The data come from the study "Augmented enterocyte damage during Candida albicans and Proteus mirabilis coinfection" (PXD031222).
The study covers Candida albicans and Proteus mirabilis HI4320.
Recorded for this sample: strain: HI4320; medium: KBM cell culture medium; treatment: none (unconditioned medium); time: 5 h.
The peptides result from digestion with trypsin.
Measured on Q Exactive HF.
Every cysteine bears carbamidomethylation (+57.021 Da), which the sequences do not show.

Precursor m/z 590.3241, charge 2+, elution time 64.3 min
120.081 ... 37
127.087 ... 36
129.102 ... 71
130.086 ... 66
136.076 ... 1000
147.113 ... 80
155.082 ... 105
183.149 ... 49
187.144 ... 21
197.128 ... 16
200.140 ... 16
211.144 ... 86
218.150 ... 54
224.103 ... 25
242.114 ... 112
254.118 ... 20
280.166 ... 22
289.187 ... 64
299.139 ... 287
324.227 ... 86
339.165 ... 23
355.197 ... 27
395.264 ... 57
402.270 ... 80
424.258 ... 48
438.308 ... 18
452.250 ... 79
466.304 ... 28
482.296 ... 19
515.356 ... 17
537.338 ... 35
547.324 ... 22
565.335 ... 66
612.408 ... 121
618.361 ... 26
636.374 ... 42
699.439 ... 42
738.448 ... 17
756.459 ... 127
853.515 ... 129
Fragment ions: int. PG-CO at 127.09, y(1)-H2O at 129.10, y(1)-NH3 at 130.09, imm Y at 136.08, y(1) at 147.11, int. PG at 155.08, int. PL-CO at 183.15, y(2)-H2O at 200.14, int. PL at 211.14, y(2) at 218.15, int. PGS-H2O at 224.10, int. PGS at 242.11, y(3) at 289.19, a(2) at 299.14, int. PLL at 324.23, int. PGSP at 339.17, int. GSPL at 355.20, int. PLLA at 395.26, y(4) at 402.27, int. PGSPL at 452.25, int. PLLAA at 466.30, y(5) at 515.36, int. PGSPLL at 565.34, y(6) at 612.41, y(7) at 699.44, y(8)-H2O at 738.45, y(8) at 756.46, y(9) at 853.52
What it could be:
* YYPGSPLLAAK: 0.99
Formula: C57H86N12O15 | Intensity explained: 90% | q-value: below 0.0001 | Protein match: Ribosomal RNA large subunit methyltransferase J (rlmJ, B4EZ76) | Protein's organism: Proteus mirabilis | Measured neutral mass: 1178.634 Da